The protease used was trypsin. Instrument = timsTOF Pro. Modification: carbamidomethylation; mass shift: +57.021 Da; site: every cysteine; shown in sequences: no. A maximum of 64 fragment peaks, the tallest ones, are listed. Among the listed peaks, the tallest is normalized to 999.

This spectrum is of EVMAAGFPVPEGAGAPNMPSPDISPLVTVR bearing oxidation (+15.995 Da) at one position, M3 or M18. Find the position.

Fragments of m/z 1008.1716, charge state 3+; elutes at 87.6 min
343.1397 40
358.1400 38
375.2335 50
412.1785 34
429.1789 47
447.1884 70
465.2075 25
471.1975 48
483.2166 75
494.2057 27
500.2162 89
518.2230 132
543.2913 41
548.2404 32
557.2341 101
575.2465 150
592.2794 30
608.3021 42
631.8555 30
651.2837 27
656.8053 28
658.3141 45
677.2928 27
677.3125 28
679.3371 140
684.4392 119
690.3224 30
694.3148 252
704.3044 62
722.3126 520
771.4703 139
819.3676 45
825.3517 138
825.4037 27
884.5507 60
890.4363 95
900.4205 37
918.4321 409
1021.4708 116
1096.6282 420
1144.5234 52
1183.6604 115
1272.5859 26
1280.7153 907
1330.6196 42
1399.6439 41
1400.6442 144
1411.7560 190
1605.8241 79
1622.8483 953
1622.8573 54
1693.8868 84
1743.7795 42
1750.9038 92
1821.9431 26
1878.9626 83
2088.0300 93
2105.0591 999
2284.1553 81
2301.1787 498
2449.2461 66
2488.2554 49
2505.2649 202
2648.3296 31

Supporting ion data: b_7 at 722.3126, y_21 at 2105.0591 and y_23 at 2301.1787. Fit: M3, not M18. The site turns out to be M3: EVM(+15.99)AAGFPVPEGAGAPNMPSPDISPLVTVR.

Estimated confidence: 99%
Peak annotations: 343.1397 int PNM, 358.1400 b_3-H2O, 375.2335 y_3, 412.1785 int PEGAG, 429.1789 b_4-H2O, 447.1884 b_4, 483.2166 int PEGAGA, 500.2162 b_5-H2O, 518.2230 b_5, 557.2341 b_6-H2O, 575.2465 b_6, 631.8555 y_12-H2O^2, 658.3141 b_7-CH4SO, 684.4392 y_6, 694.3148 a_7, 704.3044 b_7-H2O, 722.3126 b_7, 771.4703 y_7, 819.3676 b_8, 884.5507 y_8, 890.4363 a_9, 900.4205 b_9-H2O, 918.4321 b_9, 1096.6282 y_10, 1144.5234 b_11, 1183.6604 y_11, 1272.5859 b_13, 1280.7153 y_12, 1400.6442 b_15, 1411.7560 y_13, 1605.8241 y_15-NH3, 1622.8573 y_15, 1693.8868 y_16, 1750.9038 y_17, 1821.9431 y_18, 1878.9626 y_19, 2088.0300 y_21-NH3, 2105.0591 y_21, 2284.1553 y_23-NH3, 2301.1787 y_23, 2488.2554 y_25-NH3, 2505.2649 y_25